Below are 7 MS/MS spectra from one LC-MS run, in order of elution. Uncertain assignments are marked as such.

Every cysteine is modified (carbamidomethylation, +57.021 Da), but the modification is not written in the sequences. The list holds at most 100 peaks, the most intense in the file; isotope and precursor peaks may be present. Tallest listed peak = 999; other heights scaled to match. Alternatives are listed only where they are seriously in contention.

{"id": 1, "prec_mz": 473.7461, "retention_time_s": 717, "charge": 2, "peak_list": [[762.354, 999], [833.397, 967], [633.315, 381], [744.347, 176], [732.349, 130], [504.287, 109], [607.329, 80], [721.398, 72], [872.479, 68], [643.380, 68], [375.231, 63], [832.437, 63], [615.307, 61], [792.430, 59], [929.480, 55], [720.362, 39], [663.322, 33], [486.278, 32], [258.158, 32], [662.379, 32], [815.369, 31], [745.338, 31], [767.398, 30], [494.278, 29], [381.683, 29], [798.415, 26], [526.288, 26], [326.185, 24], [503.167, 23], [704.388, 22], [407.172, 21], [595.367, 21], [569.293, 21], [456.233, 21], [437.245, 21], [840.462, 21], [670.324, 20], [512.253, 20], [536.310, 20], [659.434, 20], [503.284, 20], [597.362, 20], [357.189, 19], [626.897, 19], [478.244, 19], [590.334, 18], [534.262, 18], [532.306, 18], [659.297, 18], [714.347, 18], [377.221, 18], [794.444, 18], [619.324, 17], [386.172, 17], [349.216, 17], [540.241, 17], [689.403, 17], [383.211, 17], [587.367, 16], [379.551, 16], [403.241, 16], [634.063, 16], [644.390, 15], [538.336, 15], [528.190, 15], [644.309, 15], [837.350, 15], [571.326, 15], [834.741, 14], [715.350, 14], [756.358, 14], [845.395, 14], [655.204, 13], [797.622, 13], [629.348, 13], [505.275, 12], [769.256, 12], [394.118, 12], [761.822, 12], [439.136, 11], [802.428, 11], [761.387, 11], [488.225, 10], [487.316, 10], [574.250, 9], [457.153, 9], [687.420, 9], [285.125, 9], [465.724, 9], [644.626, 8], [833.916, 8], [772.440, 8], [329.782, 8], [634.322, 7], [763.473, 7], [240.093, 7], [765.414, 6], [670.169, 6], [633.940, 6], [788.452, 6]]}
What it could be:
1. LAEEESLR (0.90)
Modifications: none | Bonds covered: 6 of 7
Peak assignments: y6 at 762.354, y7 at 833.397, y5 at 633.315, y6-H2O at 744.347, y4 at 504.287, y3 at 375.231, y5-H2O at 615.307, y7-H2O at 815.369, y6-NH3 at 745.338, y6++ at 381.683, b6 at 659.297, y5 iso1 at 634.322

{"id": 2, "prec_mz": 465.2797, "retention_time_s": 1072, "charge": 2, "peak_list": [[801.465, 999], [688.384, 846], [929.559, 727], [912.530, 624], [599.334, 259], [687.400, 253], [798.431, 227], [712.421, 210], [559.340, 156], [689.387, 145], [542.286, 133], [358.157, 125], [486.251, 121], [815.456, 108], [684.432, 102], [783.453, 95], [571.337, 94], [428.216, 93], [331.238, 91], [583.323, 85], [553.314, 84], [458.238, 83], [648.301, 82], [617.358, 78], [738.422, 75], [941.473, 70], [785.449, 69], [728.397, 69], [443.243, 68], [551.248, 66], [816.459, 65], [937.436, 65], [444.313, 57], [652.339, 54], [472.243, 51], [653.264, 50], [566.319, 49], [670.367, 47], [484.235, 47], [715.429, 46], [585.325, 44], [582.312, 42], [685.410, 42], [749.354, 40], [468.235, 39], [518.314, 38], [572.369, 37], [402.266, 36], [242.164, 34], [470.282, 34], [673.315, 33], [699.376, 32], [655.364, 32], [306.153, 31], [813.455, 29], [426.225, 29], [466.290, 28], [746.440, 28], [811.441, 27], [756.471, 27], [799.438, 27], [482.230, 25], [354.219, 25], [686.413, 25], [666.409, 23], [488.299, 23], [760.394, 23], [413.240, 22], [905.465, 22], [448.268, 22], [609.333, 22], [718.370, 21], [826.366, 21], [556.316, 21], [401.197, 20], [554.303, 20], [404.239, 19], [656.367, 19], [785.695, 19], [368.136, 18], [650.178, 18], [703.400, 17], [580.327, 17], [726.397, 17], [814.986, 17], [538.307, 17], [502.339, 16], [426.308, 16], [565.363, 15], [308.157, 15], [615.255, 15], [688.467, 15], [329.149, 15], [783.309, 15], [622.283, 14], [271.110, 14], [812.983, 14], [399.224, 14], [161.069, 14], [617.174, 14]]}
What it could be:
1. KIEDLLAK (0.98)
Modifications: none | Bonds covered: 7 of 7
Peak assignments: y7 at 801.465, y6 at 688.384, precursor at 929.559, b5 at 599.334, b6 at 712.421, y5 at 559.340, y6 iso1 at 689.387, int(IED) at 358.157, b4 at 486.251, b7 at 783.453, a5 at 571.337, y4 at 444.313, y6-H2O at 670.367, b5-NH3 at 582.312

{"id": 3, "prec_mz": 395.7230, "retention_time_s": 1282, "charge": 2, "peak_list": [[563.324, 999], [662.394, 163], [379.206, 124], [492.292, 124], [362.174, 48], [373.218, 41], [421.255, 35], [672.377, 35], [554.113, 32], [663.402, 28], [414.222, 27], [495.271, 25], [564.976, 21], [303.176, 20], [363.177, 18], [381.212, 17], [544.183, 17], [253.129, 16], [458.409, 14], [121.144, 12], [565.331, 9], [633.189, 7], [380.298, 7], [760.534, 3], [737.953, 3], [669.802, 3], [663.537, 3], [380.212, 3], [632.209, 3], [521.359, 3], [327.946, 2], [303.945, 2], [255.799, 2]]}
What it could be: no peptide assigned

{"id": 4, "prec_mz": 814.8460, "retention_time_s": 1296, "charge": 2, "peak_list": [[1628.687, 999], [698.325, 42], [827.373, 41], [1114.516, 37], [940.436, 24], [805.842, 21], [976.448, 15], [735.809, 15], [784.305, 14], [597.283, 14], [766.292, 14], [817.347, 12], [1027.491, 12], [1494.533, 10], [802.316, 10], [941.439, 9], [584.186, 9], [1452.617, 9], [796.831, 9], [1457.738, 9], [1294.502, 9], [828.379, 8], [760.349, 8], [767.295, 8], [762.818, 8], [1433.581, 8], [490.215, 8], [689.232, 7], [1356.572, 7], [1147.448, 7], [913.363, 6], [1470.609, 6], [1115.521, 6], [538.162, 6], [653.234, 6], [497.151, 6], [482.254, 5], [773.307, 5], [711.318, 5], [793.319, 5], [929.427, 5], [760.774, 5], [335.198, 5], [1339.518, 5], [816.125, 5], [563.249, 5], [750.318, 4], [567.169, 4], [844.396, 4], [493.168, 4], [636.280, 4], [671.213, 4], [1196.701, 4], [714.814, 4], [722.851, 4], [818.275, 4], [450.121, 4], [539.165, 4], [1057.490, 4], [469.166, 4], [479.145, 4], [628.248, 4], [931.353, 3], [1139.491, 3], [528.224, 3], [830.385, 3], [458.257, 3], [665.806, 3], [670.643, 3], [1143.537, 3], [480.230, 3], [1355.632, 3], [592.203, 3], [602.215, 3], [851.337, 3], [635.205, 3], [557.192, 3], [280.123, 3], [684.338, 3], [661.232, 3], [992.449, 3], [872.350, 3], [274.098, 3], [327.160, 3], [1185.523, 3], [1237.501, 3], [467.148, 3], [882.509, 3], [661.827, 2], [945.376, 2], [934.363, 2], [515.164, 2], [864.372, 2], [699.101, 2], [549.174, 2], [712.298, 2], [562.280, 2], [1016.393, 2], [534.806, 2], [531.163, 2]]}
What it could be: unassigned

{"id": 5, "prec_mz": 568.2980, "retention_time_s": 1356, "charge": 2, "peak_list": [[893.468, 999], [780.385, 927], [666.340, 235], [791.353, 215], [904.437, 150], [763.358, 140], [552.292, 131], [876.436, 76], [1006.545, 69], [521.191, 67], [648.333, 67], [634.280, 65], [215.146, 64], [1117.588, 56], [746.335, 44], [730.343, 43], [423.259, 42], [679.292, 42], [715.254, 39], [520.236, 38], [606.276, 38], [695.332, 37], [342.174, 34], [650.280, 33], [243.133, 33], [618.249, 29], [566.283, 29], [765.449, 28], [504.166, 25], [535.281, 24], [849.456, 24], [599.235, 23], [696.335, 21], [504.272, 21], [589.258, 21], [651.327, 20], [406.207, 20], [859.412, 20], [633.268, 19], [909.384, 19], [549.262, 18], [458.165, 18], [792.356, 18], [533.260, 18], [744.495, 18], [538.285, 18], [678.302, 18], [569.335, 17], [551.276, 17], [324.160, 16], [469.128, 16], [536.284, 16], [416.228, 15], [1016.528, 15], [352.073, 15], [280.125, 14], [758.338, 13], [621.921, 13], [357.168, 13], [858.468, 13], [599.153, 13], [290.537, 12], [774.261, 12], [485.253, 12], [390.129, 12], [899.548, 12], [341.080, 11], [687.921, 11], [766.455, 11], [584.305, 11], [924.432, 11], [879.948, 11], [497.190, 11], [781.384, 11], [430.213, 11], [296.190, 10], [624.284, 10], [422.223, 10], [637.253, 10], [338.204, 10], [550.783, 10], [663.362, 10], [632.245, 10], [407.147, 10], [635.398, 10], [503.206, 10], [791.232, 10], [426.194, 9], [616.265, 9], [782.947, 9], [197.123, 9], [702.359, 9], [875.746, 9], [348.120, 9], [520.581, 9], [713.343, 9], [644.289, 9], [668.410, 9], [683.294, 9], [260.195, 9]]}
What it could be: no peptide assigned

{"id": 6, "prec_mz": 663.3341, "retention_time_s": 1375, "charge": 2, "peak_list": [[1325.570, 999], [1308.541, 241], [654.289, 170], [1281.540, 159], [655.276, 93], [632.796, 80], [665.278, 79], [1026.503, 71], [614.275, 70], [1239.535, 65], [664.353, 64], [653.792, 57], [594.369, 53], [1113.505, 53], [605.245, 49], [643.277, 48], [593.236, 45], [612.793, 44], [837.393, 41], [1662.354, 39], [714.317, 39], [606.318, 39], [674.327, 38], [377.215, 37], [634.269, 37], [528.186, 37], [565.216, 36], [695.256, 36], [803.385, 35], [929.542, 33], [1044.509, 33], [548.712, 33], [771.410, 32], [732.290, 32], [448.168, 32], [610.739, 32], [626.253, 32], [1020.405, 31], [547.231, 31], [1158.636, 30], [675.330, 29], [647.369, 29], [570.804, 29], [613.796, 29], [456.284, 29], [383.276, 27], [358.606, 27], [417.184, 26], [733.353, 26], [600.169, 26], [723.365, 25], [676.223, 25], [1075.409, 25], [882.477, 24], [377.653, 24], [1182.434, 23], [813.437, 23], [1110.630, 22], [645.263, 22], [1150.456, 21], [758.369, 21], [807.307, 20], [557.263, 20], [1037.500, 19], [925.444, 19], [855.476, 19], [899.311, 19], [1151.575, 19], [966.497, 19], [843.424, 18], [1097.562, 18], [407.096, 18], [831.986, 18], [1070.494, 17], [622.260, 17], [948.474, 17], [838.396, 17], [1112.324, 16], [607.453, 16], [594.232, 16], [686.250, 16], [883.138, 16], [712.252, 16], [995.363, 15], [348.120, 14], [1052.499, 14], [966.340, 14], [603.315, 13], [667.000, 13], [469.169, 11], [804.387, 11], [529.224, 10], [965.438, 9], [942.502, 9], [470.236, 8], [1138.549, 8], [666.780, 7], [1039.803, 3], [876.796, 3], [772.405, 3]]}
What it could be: unassigned

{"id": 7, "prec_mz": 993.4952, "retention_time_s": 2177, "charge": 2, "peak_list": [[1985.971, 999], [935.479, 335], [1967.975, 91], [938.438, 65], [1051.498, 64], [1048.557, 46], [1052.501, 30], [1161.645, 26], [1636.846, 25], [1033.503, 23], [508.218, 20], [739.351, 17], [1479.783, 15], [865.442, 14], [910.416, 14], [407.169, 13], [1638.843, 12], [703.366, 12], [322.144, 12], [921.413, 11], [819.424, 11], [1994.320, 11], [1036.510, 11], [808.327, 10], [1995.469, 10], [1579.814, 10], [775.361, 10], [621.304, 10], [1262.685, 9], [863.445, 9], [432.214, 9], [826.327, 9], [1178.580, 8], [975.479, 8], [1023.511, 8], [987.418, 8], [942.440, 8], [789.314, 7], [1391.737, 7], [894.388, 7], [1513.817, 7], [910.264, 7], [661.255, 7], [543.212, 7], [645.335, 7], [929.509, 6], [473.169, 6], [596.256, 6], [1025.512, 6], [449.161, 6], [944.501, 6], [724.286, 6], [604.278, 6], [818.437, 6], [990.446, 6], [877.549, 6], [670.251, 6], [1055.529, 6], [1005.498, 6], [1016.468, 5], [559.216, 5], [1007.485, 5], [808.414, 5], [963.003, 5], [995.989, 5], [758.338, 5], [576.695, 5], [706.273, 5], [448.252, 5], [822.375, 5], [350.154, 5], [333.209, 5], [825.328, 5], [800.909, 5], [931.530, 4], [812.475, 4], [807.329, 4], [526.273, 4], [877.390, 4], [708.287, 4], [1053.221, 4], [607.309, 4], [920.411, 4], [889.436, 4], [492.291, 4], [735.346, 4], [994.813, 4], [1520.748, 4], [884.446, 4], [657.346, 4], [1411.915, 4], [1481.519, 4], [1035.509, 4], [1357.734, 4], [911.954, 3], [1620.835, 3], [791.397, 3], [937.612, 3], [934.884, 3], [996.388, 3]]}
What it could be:
1. LLFDELGFIIDEDQYR (0.60)
2. anything else (0.40)
Peak assignments: precursor at 1985.971, b8 at 935.479, y8 at 1051.498, b9 at 1048.557, y8 iso1 at 1052.501, b10 at 1161.645, y6 at 825.328, y6-H2O at 807.329, y7-H2O at 920.411, b13 at 1520.748

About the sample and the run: The sample was prepared from Periconia digitata. Experimental condition: strain: Y3 (CNCM I-4278); material: mycelium. The digesting enzyme was trypsin. Analysis was carried out on timsTOF Pro.